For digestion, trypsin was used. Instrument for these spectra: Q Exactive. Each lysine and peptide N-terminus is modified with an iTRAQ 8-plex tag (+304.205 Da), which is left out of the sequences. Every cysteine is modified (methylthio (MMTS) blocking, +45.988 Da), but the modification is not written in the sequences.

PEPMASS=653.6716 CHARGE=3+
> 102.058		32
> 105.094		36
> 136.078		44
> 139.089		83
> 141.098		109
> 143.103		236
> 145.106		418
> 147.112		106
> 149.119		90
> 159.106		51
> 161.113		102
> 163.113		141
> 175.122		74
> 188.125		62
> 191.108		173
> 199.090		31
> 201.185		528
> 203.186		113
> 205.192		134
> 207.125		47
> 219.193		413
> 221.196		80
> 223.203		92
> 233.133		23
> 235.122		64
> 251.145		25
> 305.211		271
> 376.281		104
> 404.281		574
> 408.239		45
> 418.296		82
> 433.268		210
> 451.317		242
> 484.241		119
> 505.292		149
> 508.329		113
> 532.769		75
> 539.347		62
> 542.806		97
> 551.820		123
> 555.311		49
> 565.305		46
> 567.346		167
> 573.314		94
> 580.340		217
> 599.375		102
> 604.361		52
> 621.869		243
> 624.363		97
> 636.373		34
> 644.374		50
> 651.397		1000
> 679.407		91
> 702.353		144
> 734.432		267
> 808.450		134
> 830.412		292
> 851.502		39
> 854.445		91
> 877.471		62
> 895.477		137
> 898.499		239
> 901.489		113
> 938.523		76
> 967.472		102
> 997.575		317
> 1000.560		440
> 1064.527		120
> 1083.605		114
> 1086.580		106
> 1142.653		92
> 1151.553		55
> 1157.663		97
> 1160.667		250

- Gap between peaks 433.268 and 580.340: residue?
  Measured gap 147.072 versus residue mass 147.068: a match to phenylalanine (F).

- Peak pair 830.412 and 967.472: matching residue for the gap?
  A difference of 137.060 is observed; it matches histidine (H), residue mass 137.059.

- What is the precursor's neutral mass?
  1957.993 Da [(m/z − 1.00728) × 3].

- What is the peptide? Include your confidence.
  QFVESPHQENVNAR - 99%

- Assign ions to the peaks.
  175.122 y1, 573.314 y5, 702.353 y6, 830.412 y7, 967.472 y8, 484.241 y8++, 1064.527 y9, 532.769 y9++, 1151.553 y10, 433.268 b1, 580.340 b2, 679.407 b3, 808.450 b4, 895.477 b5, 565.305 b7++, 877.471 b5-H2O, 305.211 whole tag